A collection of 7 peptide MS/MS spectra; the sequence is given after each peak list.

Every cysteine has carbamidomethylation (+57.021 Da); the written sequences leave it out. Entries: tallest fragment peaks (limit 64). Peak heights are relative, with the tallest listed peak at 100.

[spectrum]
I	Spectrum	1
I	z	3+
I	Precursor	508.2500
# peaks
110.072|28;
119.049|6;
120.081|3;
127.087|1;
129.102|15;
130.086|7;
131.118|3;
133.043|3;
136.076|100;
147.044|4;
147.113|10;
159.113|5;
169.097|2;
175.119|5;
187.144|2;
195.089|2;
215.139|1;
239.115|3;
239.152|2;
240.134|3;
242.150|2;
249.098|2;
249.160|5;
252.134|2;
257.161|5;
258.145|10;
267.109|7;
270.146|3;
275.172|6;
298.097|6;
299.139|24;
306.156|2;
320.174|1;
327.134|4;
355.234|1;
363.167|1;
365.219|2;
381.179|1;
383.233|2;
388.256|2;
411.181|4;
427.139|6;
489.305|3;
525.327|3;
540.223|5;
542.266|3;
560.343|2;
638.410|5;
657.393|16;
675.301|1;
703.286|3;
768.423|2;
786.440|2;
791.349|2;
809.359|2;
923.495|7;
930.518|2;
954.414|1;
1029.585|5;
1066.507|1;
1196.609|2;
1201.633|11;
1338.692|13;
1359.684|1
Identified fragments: 110.072 is immonium H, 129.102 is y1-H2O+, 130.086 is y1-NH3+, 133.043 is immonium C(cam), 136.076 is immonium Y, 147.113 is y1+, 169.097 is int. PA, 187.144 is int. TI-CO, 215.139 is int. TI, 239.115 is int. HE-CO, 242.150 is int. IQ, 249.098 is int. HE-H2O, 252.134 is int. PAT-H2O, 257.161 is y2-H2O+, 258.145 is y2-NH3+, 267.109 is int. HE, 270.146 is int. PAT, 275.172 is y2+, 298.097 is int. CH, 299.139 is a2+, 327.134 is b2+, 388.256 is y3+, 411.181 is int. ICH, 427.139 is int. CHE, 489.305 is y4+, 540.223 is int. ICHE, 542.266 is y9++, 560.343 is y5+, 657.393 is y6+, 768.423 is y7-H2O+, 786.440 is y7+, 923.495 is y8+, 1066.507 is y9-NH3+, 1196.609 is y10+, 1359.684 is y11+
Top candidate: YYICHEPATIQK (confidence 0.99)
Backbone bonds with an ion: 11 of 11 | Observed mass: 1521.728 Da

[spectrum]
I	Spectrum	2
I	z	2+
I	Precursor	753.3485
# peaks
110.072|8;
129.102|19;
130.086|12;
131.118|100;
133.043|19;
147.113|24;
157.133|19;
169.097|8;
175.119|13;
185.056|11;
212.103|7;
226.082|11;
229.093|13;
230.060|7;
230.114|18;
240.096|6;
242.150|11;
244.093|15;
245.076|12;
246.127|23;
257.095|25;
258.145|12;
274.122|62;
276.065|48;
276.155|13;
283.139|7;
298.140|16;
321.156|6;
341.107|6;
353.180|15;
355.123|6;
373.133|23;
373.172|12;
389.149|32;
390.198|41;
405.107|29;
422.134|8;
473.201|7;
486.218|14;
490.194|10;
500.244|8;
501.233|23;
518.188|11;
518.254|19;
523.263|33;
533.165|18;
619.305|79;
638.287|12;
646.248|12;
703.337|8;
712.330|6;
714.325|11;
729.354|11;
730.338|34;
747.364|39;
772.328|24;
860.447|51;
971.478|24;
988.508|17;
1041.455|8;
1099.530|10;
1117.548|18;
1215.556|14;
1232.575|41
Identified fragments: 129.102 is y1-H2O+, 130.086 is y1-NH3+, 133.043 is immonium C(cam), 147.113 is y1+, 212.103 is int. QT-H2O, 226.082 is int. NE-H2O, 230.114 is int. QT, 242.150 is int. QL, 244.093 is int. NE, 245.076 is int. DE, 246.127 is a2+, 258.145 is y2-H2O+, 274.122 is b2+, 276.065 is int. CD, 276.155 is y2+, 355.123 is int. DEQ-H2O, 373.133 is int. DEQ, 373.172 is y3-NH3+, 389.149 is b3+, 390.198 is y3+, 405.107 is int. CDE, 473.201 is int. TQNE, 486.218 is int. DEQL, 490.194 is a4+, 500.244 is y4-H2O+, 501.233 is y4-NH3+, 518.188 is b4+, 518.254 is y4+, 533.165 is int. CDEQ, 619.305 is y5+, 646.248 is b5+, 729.354 is y6-H2O+, 730.338 is y6-NH3+, 747.364 is y6+, 860.447 is y7+, 971.478 is y8-NH3+, 988.508 is y8+, 1099.530 is y9-H2O+, 1117.548 is y9+, 1215.556 is y10-NH3+, 1232.575 is y10+
Top candidate: LCDEQLQTQNEK (confidence 0.99)
Backbone bonds with an ion: 10 of 11 | Observed mass: 1504.682 Da

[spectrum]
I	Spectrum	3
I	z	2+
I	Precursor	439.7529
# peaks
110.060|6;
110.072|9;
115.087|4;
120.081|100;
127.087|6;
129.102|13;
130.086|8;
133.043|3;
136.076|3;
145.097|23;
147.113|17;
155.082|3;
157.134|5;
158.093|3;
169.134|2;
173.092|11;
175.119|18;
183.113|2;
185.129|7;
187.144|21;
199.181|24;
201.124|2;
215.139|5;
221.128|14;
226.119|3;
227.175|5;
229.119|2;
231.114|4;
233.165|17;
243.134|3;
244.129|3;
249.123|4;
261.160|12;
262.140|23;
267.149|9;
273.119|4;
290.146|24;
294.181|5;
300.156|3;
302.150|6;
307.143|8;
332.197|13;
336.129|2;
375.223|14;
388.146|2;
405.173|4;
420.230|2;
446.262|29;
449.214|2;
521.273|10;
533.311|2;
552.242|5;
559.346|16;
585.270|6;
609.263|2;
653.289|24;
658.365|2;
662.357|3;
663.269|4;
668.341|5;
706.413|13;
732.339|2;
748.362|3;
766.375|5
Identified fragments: 120.081 is immonium F, 129.102 is y1-H2O+, 130.086 is y1-NH3+, 145.097 is a2+, 147.113 is y1+, 155.082 is b2-H2O+, 157.134 is int. IA-CO, 173.092 is b2+, 185.129 is int. IA, 201.124 is int. LD-CO, 221.128 is int. TF-CO, 229.119 is int. LD, 231.114 is int. TF-H2O, 233.165 is int. FI-CO, 244.129 is y2-H2O+, 249.123 is int. TF, 261.160 is int. FI, 262.140 is y2+, 300.156 is int. ALD, 302.150 is b3-H2O+, 332.197 is int. FIA, 375.223 is y3+, 446.262 is y4+, 559.346 is y5+, 706.413 is y6+
Top candidate: ATFIALDK (confidence 0.99)
Backbone bonds with an ion: 6 of 7 | Observed mass: 877.491 Da

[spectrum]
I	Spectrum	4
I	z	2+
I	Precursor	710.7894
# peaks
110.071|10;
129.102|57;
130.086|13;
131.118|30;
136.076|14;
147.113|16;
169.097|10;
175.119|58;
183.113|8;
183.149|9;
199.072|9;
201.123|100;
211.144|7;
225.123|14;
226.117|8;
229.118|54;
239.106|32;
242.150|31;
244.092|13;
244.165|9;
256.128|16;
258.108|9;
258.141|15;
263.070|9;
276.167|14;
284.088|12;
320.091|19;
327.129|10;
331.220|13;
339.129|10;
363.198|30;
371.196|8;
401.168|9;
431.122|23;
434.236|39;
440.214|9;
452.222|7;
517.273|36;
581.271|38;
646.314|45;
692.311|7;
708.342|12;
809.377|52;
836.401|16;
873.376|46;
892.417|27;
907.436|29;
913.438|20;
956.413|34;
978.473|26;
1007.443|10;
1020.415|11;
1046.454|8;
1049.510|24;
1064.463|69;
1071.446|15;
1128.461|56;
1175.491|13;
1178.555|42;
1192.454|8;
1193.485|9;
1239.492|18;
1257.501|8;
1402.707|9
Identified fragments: 136.076 is immonium Y, 175.119 is y1+, 201.123 is a2+, 229.118 is b2+, 276.167 is y2+, 320.091 is int. GDM(ox), 363.198 is y3+, 401.168 is b4+, 434.236 is y4+, 517.273 is y5-CH4SO+, 581.271 is y5+, 646.314 is y6-CH4SO+, 809.377 is y7-CH4SO+, 873.376 is y7+, 956.413 is y8-CH4SO+, 1020.415 is y8+, 1071.446 is y9-CH4SO+, 1128.461 is y10-CH4SO+, 1192.454 is y10+, 1257.501 is y11-CH4SO+
Top candidate: VEGDM(ox)YEM(ox)ASTR (confidence 0.99)
Backbone bonds with an ion: 8 of 11 | Observed mass: 1419.564 Da

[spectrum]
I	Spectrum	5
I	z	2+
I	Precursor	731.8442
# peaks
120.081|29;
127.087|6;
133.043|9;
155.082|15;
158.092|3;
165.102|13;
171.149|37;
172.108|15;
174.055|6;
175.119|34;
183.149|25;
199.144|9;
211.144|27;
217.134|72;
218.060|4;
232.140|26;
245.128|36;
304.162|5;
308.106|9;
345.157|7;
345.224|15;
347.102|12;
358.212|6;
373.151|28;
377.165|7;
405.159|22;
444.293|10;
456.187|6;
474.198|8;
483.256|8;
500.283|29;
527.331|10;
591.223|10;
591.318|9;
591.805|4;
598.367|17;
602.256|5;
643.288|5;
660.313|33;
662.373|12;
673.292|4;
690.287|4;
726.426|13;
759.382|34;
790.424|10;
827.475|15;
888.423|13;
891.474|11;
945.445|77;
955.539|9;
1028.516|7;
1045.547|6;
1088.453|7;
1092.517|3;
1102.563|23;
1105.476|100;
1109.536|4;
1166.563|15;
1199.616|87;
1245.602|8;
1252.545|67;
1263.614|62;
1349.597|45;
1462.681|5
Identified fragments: 120.081 is immonium F, 133.043 is immonium C(cam), 158.092 is y1-NH3+, 175.119 is y1+, 183.149 is a2+, 211.144 is b2+, 217.134 is int. PF-CO, 218.060 is int. CG, 245.128 is int. PF, 304.162 is y2+, 308.106 is int. FC, 347.102 is int. CGE, 358.212 is b3+, 405.159 is int. PFC, 483.256 is y4-NH3+, 500.283 is y4+, 591.223 is int. PFCGE, 643.288 is y5-NH3+, 660.313 is y5+, 690.287 is int. PFCGEV, 759.382 is y6+, 888.423 is y7+, 945.445 is y8+, 1088.453 is y9-NH3+, 1105.476 is y9+, 1252.545 is y10+, 1349.597 is y11+, 1462.681 is precursor+
Top candidate: IPFCGEVCPVER (confidence 0.99)
Backbone bonds with an ion: 10 of 11 | Observed mass: 1461.674 Da

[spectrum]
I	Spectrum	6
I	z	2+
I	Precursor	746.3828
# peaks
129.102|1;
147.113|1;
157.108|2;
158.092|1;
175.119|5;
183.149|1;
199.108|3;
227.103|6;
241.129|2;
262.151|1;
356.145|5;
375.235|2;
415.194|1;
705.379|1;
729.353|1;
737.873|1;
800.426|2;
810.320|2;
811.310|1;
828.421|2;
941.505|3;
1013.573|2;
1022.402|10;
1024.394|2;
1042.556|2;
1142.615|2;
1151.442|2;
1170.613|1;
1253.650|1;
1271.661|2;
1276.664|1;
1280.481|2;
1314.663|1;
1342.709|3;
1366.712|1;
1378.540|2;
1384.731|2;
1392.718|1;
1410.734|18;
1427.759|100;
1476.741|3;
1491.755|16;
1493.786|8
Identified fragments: 157.108 is y1-H2O+, 158.092 is y1-NH3+, 175.119 is y1+, 415.194 is b3+, 729.353 is b6+, 737.873 is precursor-NH3++, 800.426 is a7+, 828.421 is b7+, 941.505 is b8+, 1013.573 is y9-CH4SO+, 1042.556 is b9+, 1142.615 is a10+, 1170.613 is b10+, 1253.650 is b11-CH4SO+, 1271.661 is y11-CH4SO+, 1491.755 is precursor+
Top candidate: REELSNVLTQM(ox)R (confidence 0.90)
Backbone bonds with an ion: 7 of 11 | Observed mass: 1490.751 Da

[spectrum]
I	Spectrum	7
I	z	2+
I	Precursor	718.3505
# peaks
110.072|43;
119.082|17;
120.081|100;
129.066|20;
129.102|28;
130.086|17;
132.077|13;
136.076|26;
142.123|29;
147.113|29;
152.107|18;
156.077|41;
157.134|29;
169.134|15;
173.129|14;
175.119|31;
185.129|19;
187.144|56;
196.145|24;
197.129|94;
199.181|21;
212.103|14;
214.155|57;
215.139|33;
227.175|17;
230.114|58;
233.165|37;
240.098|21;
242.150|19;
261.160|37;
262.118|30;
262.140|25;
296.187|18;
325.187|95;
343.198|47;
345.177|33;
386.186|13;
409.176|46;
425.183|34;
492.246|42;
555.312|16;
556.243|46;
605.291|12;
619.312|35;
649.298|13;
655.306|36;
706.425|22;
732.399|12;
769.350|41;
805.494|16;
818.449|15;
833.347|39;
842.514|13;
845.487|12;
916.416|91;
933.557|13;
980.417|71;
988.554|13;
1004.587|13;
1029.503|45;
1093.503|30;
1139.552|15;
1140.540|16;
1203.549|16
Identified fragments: 120.081 is immonium F, 129.102 is y1-H2O+, 130.086 is y1-NH3+, 136.076 is immonium Y, 147.113 is y1+, 187.144 is a2+, 197.129 is b2-H2O+, 215.139 is b2+, 262.140 is y2+, 325.187 is b3-H2O+, 343.198 is b3+, 345.177 is y3-CH4SO+, 409.176 is y3+, 425.183 is int. FNY, 492.246 is y4-CH4SO+, 556.243 is y4+, 655.306 is y5-CH4SO+, 769.350 is y6-CH4SO+, 833.347 is y6+, 916.416 is y7-CH4SO+, 980.417 is y7+, 1029.503 is y8-CH4SO+, 1093.503 is y8+, 1203.549 is y9-H2O+
Top candidate: LTQIFNYFM(ox)DK (confidence 0.99)
Backbone bonds with an ion: 8 of 10 | Observed mass: 1434.686 Da

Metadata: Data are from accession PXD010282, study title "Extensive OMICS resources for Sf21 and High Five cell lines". The study covers Spodoptera frugiperda and Trichoplusia ni. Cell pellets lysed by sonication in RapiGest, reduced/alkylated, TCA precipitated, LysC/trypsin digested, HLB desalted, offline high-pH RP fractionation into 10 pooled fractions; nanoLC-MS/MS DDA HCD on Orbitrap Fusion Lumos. Proteins were proteolysed with trypsin. These are deconvoluted peaks, so an ion of higher charge, the precursor included, can appear at its 1+ m/z.